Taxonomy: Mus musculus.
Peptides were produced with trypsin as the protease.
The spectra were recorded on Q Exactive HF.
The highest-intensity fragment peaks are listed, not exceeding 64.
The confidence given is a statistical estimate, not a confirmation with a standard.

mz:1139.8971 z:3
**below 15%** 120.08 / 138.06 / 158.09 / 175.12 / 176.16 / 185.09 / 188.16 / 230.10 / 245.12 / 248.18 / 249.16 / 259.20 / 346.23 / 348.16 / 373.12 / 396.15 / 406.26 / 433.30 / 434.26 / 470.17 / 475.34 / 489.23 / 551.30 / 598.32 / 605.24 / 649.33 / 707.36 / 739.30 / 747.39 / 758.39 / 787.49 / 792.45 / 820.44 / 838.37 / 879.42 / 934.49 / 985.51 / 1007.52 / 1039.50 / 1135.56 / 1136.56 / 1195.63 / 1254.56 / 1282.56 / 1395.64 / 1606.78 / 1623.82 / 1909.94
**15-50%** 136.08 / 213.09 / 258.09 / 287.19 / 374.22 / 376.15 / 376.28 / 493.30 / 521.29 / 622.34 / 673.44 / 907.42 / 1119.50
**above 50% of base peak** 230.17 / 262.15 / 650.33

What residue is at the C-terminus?
Arginine [R].

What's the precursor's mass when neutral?
It is 3416.669 Da, since (m/z − 1.00728) × 3 gives that value.

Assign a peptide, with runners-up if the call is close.
(+229.16)-GSFEPC(+57.02)PDYILGQTAEIDK(+229.16)VTC(+57.02)TDSR [secure]

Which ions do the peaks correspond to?
120.08 = immonium F; 136.08 = immonium Y; 158.09 = y1-17; 175.12 = y1; 185.09 = internal PD-28; 213.09 = internal PD; 230.10 = internal PC(+57.02)-28; 230.17 = tag ion; 245.12 = y2-17; 258.09 = internal PC(+57.02); 259.20 = a1; 262.15 = y2; 287.19 = b1; 346.23 = a2; 373.12 = internal C(+57.02)PD; 374.22 = b2; 376.15 = internal PDY; 470.17 = internal PC(+57.02)PD; 489.23 = internal PDYI; 493.30 = a3; 521.29 = b3; 598.32 = y8^2+; 622.34 = a4; 650.33 = b4; 739.30 = y6; 747.39 = b5; 838.37 = y7; 879.42 = a6; 907.42 = b6; 1119.50 = b8; 1195.63 = y8; 1254.56 = a9; 1282.56 = b9; 1395.64 = b10; 1623.82 = y12; 1909.94 = y15

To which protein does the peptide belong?
Leucine-rich repeat flightless-interacting protein 1 (Lrrfip1, Q3UZ39), residues 376 to 401.

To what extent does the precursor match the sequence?
Since the calculated m/z is 1139.8951, the error works out to +1.8 ppm.

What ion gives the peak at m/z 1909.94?
m/z 1909.94 corresponds to y15, i.e. the last 15 residues (GQTAEIDKVTCTDSR), charge 1+.

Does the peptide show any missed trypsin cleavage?
1 found, after K19.